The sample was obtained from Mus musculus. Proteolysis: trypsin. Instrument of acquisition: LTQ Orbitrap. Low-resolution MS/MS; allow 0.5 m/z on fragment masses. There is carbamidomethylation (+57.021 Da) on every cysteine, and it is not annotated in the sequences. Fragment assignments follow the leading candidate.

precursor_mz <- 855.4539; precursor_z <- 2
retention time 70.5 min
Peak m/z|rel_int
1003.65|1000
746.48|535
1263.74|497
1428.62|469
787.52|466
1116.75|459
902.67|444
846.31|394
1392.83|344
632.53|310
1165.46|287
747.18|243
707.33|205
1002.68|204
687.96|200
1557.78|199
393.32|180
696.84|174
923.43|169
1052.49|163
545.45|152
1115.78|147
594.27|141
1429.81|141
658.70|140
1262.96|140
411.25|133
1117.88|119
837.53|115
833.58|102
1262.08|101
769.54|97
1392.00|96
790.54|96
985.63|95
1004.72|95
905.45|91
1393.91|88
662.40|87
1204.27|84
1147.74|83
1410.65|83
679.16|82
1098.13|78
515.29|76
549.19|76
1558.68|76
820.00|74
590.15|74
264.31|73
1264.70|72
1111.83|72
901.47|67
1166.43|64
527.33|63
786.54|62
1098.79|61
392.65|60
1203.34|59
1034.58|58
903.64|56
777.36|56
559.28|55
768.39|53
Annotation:
ion	m/z
y2-H2O	264.31
y3-H2O	393.32
y3	411.25
y4-H2O	527.33
y4	545.45
b5	594.27
y10^2+	632.53
y11-H2O^2+	687.96
y11^2+	696.84
b6	707.33
y12^2+	746.48
y6-H2O	769.54
y6	787.52
b7-H2O	790.54
y13^2+	820.00
precursor-H2O^2+	846.31
y7	902.67
y7 isotope	903.64
b8-H2O	905.45
b8	923.43
y8-H2O	985.63
y8	1003.65
y8 isotope	1004.72
b9-H2O	1034.58
b9	1052.49
y9-H2O	1098.79
y9	1116.75
y9 isotope	1117.88
b10-H2O	1147.74
b10	1165.46
b10 isotope	1166.43
y10	1263.74
y10 isotope	1264.70
y11	1392.83
y11 isotope	1393.91
b12-H2O	1410.65
b12	1428.62
b12 isotope	1429.81
b13	1557.78
b13 isotope	1558.68
Peptide: AFVEFLTDEIK[+6.0201]EEK[+6.0201]
Assignment confidence: high
Mods: a heavy SILAC label on K11 and a heavy SILAC label on K14 | Elemental formula: C66[13C]12H120N16O26 | Calculated mass: 1708.8962 Da | Error: -1.7 ppm | Backbone bonds with an ion: 13 of 13 | Source protein: Complement component 1 Q subcomponent-binding protein, mitochondrial (C1qbp, O35658) | Location: 78-91 | Species: Mus musculus | Residues whose order the peaks leave open: none